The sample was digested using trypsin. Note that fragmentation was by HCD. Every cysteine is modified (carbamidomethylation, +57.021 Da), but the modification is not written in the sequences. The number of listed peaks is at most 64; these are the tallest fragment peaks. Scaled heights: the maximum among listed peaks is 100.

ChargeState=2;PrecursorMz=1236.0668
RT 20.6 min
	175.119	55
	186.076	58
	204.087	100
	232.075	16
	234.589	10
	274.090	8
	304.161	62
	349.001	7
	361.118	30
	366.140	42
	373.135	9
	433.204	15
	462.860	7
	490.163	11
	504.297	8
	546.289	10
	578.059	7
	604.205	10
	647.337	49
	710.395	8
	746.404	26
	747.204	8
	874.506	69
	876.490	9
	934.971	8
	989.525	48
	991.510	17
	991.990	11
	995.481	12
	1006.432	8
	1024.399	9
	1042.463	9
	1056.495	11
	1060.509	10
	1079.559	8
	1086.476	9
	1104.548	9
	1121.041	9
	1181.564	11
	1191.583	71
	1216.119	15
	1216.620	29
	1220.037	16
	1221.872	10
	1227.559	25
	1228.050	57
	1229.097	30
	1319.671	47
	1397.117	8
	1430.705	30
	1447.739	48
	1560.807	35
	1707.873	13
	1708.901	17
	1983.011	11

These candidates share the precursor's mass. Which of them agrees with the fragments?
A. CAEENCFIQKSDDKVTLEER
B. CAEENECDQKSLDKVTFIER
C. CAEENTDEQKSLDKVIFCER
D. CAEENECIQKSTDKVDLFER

A, i.e. CAEENCFIQKSDDKVTLEER. Matching the b and y ions to the spectrum gives 18 for A, 6 for B, 6 for C and 6 for D.

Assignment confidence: 0.99
Peak labels:
1191.583: y10
874.506: y7
304.161: y2
1228.050: p-17^2 isotope
175.119: y1
647.337: y5
989.525: y8
1447.739: y12
1319.671: y11
1560.807: y13
1430.705: y12-17
361.118: b3
746.404: y6
1227.559: p-17^2
232.075: b2
433.204: y3
1707.873: y14
490.163: b4
604.205: b5
546.289: y4
1104.548: y9
373.135: int. EEN
747.204: b6-17